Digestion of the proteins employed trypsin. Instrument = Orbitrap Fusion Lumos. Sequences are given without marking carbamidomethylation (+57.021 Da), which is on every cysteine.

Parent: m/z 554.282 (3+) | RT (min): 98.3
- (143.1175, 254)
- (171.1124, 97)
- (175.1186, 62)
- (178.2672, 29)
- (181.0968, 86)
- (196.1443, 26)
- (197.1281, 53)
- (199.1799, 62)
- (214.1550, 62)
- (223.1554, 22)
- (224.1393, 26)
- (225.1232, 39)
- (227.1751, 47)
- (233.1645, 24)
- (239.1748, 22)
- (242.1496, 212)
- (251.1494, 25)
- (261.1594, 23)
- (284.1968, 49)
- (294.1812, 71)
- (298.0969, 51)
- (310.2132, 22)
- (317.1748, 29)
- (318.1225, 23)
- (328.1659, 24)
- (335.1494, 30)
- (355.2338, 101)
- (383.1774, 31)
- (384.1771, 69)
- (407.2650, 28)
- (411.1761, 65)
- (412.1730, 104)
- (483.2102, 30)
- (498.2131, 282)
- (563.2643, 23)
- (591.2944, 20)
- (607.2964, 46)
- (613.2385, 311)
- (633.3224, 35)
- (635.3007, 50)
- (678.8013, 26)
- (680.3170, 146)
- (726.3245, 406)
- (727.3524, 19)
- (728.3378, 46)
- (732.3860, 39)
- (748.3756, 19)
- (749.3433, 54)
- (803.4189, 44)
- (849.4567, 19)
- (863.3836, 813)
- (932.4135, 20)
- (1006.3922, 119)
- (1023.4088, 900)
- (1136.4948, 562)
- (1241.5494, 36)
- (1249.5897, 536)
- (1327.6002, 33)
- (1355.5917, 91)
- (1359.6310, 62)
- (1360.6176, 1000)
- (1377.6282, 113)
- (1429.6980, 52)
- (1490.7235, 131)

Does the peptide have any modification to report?
No.

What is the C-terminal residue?
Arginine, R.

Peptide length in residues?
Length: 13 residues.

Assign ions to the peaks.
1360.6176 [y10-NH3]; 1023.4088 [y7]; 863.3836 [y6]; 1136.4948 [y8]; 1249.5897 [y9]; 726.3245 [y5]; 613.2385 [y4]; 498.2131 [y3]; 143.1175 [a2]; 242.1496 [int IQ]; 680.3170 [y10-H2O(2+)]; 1490.7235 [y11]; 1006.3922 [y7-NH3]; 1377.6282 [y10]; 355.2338 [int LIQ]; 171.1124 [b2]; 214.1550 [int IQ-CO]; 1359.6310 [y10-H2O]; 175.1186 [y1]; 199.1799 [int LI-CO]; 298.0969 [int CH]; 284.1968 [b3]; 227.1751 [int LI]; 335.1494 [y2]; 251.1494 [int HL]; 318.1225 [y2-NH3]; 223.1554 [int HL-CO]

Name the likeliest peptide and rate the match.
1. GLIQLLCHLDYCR	firm, 99%